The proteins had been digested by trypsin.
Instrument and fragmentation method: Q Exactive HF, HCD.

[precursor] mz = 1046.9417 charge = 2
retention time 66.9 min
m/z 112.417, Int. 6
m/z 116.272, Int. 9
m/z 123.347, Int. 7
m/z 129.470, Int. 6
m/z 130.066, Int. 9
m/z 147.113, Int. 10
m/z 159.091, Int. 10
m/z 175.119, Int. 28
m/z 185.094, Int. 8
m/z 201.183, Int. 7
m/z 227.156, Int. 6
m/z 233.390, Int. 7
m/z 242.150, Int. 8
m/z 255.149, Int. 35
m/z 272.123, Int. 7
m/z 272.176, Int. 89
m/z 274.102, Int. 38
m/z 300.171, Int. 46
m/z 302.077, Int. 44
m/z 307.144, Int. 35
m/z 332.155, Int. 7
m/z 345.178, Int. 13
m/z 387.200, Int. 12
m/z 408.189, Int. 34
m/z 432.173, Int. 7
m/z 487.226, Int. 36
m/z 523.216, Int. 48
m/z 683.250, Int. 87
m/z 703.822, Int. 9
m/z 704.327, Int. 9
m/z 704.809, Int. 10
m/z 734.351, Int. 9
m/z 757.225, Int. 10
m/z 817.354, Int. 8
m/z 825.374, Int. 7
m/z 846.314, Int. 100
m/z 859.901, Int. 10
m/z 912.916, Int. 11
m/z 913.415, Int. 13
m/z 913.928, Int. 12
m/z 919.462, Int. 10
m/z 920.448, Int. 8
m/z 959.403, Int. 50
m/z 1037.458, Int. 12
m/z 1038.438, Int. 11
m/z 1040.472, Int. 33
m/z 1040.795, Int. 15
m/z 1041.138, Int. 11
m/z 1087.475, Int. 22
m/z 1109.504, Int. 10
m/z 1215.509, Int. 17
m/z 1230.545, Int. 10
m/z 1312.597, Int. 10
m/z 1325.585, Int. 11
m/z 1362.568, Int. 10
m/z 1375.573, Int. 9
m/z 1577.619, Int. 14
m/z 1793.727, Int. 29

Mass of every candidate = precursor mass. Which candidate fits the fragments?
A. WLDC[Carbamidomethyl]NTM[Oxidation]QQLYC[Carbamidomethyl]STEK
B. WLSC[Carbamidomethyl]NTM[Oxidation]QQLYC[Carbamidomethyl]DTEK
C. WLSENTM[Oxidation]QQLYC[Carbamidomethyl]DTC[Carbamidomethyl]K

C, which is WLSENTM[Oxidation]QQLYC[Carbamidomethyl]DTC[Carbamidomethyl]K. The number of matched b and y ions is 3 for A, 4 for B and 14 for C.

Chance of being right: 99%
Assigned peaks:
y_1	147.113
imm. W	159.091
QL internal	242.150
a_2	272.176
b_2	300.171
y_2	307.144
b_3	387.200
y_3	408.189
SENT internal	432.173
y_4	523.216
y_5	683.250
y_6	846.314
y_7	959.403
precursor-NH3^2+	1038.438
y_8	1087.475
y_9	1215.509
b_10-NH3	1230.545
y_10	1362.568
y_12	1577.619
y_14	1793.727